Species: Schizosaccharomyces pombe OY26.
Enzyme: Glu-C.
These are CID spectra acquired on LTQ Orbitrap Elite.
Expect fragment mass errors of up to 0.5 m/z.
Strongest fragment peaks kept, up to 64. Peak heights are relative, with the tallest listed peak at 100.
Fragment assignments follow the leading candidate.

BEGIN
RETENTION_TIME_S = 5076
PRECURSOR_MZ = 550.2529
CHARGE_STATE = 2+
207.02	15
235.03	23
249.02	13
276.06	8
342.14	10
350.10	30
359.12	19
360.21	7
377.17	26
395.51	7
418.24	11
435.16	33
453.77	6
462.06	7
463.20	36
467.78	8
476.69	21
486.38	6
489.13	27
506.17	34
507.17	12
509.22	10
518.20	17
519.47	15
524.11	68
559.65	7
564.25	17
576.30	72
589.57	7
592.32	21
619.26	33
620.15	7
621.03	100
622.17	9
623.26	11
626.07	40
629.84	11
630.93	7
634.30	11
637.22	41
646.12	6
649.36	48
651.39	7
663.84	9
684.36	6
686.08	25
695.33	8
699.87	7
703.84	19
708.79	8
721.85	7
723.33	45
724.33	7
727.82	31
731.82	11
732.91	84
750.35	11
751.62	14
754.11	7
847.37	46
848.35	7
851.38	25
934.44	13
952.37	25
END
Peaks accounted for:
ion	m/z
a2	207.02
b2	235.03
y2	249.02
b3	350.10
y3-H2O	359.12
y3	377.17
b4	463.20
y4	524.11
b5	576.30
y5	637.22
a6	695.33
b6	723.33
b6+i	724.33
y6	750.35
b7	851.38
b8-H2O	934.44
b8	952.37
Proposed sequence: YADILM[+15.9949]QTE 99%
Modifications: oxidation on M6
Elemental formula: C47H74N10O18S
Calculated mass: 1098.4903 Da
Mass error: +0.8 ppm
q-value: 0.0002
Order not shown by the fragments: Y1-A2